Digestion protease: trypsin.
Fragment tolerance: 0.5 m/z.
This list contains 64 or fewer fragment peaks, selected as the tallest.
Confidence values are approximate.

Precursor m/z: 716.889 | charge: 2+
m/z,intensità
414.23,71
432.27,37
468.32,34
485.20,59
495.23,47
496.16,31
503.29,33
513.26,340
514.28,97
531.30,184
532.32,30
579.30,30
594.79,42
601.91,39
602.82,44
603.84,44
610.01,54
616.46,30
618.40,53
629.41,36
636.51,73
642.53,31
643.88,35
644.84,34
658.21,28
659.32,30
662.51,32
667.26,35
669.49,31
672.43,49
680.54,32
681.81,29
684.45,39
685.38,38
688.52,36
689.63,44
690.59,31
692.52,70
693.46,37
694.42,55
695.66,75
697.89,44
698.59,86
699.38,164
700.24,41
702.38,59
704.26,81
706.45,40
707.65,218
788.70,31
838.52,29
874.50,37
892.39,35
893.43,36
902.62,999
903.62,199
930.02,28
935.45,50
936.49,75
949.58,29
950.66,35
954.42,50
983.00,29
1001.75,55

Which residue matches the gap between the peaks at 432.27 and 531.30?
The spacing of 99.03 matches valine (V), whose residue mass is 99.07.

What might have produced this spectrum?
ETSNVPIIM(ox)LTAK, probability 98%

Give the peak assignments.
414.23 is b4-H2O, 432.27 is b4, 513.26 is b5-H2O, 531.30 is b5, 532.32 is b5 isotope, 692.52 is y6, 693.46 is y6 isotope, 707.65 is precursor-H2O++, 902.62 is y8, 903.62 is y8 isotope, 1001.75 is y9

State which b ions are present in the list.
b4 and b5.

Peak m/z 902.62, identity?
m/z 902.62 is identified as y8, representing the last 8 residues (PIIMLTAK), charge 1+.

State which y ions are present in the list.
y6, y8 and y9.